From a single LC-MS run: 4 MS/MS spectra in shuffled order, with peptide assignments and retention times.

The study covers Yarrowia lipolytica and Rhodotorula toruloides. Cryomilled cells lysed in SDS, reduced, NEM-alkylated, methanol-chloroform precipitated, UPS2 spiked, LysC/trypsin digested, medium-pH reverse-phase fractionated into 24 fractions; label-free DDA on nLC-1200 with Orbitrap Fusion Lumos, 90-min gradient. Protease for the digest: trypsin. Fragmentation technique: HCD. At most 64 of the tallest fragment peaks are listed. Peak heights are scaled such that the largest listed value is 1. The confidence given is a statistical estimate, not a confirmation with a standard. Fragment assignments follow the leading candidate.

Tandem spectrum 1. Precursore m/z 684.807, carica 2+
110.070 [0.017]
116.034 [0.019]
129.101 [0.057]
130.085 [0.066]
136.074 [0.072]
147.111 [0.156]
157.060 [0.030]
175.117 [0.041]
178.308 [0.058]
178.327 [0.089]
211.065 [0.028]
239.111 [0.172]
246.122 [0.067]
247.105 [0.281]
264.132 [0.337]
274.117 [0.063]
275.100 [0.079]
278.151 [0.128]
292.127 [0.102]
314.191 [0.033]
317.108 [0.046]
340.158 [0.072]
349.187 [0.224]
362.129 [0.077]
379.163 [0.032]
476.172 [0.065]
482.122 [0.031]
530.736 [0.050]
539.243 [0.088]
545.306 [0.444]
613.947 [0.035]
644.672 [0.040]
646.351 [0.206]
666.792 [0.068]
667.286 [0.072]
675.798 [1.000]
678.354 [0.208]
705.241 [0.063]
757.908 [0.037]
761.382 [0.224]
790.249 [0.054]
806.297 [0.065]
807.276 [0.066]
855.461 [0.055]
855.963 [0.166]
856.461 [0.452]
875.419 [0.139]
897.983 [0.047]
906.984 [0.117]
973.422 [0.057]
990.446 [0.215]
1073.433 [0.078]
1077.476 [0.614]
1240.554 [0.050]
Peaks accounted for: 129.101 is y1-H2O+; 130.085 is y1-NH3+; 136.074 is Y immonium; 147.111 is y1+; 264.132 is a2+; 274.117 is b2-H2O+; 275.100 is b2-NH3+; 278.151 is y2+; 292.127 is b2+; 317.108 is int(SN[+0.9840]N); 349.187 is y3+; 362.129 is b3-NH3+; 476.172 is b4-H2O+; 539.243 is y10++; 545.306 is y5+; 646.351 is y6+; 675.798 is precursor-H2O++; 705.241 is b6-H2O+; 761.382 is y7+; 807.276 is b7-NH3+; 875.419 is y8+; 973.422 is y9-NH3+; 990.446 is y9+; 1077.476 is y10+
Proposed sequence: QYSN[+0.9840]NDTPVAMK [95%]
Eluted at 32.8 min

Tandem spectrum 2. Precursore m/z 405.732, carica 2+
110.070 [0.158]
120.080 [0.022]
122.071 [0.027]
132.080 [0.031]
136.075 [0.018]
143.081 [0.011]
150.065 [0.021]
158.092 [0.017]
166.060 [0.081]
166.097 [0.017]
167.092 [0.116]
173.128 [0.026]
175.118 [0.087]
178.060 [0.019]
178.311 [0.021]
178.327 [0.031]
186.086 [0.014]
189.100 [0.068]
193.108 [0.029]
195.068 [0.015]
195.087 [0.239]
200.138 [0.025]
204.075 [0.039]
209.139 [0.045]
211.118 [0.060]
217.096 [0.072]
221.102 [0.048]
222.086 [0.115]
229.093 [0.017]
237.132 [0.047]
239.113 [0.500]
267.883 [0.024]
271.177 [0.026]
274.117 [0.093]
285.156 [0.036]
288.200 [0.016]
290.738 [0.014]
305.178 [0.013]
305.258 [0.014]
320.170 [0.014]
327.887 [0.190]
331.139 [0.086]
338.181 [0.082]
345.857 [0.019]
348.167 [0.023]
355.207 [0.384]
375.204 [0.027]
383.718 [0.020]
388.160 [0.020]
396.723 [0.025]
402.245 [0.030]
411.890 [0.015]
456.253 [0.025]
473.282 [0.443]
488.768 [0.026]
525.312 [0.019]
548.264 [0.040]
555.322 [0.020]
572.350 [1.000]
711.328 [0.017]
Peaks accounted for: 110.070 is H immonium; 158.092 is y1-NH3+; 175.118 is y1+; 186.086 is int(AN); 209.139 is int(HV-CO); 211.118 is a2+; 221.102 is b2-H2O+; 237.132 is int(HV); 239.113 is b2+; 271.177 is y2-NH3+; 285.156 is int(VAN); 288.200 is y2+; 320.170 is b3-H2O+; 338.181 is b3+; 355.207 is y6++; 396.723 is precursor-H2O++; 402.245 is y3+; 456.253 is y4-NH3+; 473.282 is y4+; 555.322 is y5-NH3+; 572.350 is y5+
Proposed sequence: THVANIR [99%]
Eluted at 20.8 min

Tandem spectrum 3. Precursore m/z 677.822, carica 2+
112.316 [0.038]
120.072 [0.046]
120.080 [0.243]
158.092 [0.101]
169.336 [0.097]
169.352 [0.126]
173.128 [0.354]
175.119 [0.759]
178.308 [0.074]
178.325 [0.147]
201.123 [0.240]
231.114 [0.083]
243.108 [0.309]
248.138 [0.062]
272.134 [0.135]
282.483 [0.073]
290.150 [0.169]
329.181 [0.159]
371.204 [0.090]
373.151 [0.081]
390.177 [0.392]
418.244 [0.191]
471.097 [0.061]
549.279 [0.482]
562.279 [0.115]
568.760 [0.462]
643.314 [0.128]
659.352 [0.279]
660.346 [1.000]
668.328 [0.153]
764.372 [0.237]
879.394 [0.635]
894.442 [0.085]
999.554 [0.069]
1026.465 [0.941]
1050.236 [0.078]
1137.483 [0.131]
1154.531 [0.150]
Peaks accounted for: 120.080 is F immonium; 158.092 is y1-NH3+; 173.128 is a2+; 175.119 is y1+; 201.123 is b2+; 329.181 is b3+; 549.279 is y4+; 568.760 is y9-H2O++; 764.372 is y6+; 879.394 is y7+; 1026.465 is y8+; 1137.483 is y9-NH3+; 1154.531 is y9+
Proposed sequence: SLQFN[+0.9840]SQPNYR [98%]
Eluted at 42.9 min

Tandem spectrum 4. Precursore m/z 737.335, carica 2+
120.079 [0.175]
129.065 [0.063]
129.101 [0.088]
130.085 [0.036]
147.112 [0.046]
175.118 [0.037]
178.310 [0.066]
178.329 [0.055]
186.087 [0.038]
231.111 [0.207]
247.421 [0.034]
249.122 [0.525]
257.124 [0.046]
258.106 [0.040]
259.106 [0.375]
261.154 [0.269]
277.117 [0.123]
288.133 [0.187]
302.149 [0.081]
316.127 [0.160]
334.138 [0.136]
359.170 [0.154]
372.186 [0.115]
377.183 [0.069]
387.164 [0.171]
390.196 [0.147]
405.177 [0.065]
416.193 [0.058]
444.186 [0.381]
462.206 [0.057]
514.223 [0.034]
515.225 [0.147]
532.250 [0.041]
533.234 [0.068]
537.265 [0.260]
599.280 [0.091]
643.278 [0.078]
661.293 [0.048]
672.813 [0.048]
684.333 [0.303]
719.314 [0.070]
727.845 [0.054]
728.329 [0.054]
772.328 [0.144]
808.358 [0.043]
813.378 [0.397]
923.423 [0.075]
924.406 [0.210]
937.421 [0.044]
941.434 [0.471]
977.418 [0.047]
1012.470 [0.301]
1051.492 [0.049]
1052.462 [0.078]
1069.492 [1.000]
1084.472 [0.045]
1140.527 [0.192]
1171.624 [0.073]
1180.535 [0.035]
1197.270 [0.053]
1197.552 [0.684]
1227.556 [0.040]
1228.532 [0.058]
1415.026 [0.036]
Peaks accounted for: 120.079 is F immonium; 129.065 is int(GA); 129.101 is y1-H2O+; 130.085 is y1-NH3+; 147.112 is y1+; 186.087 is int(GAG); 249.122 is a2+; 257.124 is int(GAQ); 258.106 is int(QE); 259.106 is b2-H2O+; 261.154 is y2+; 277.117 is b2+; 316.127 is b3-H2O+; 334.138 is b3+; 372.186 is y3-H2O+; 377.183 is a4+; 387.164 is b4-H2O+; 390.196 is y3+; 405.177 is b4+; 444.186 is b5-H2O+; 515.225 is b6-H2O+; 533.234 is b6+; 537.265 is y4+; 599.280 is y11++; 643.278 is b7-H2O+; 661.293 is b7+; 672.813 is y12++; 684.333 is y5+; 728.329 is precursor-H2O++; 772.328 is b8-H2O+; 813.378 is y6+; 923.423 is y7-H2O+; 924.406 is y7-NH3+; 941.434 is y7+; 1012.470 is y8+; 1052.462 is y9-NH3+; 1069.492 is y9+; 1084.472 is b10+; 1140.527 is y10+; 1180.535 is y11-NH3+; 1197.552 is y11+
Proposed sequence: EFGAGAQEFFENK [99%]
Eluted at 61.2 min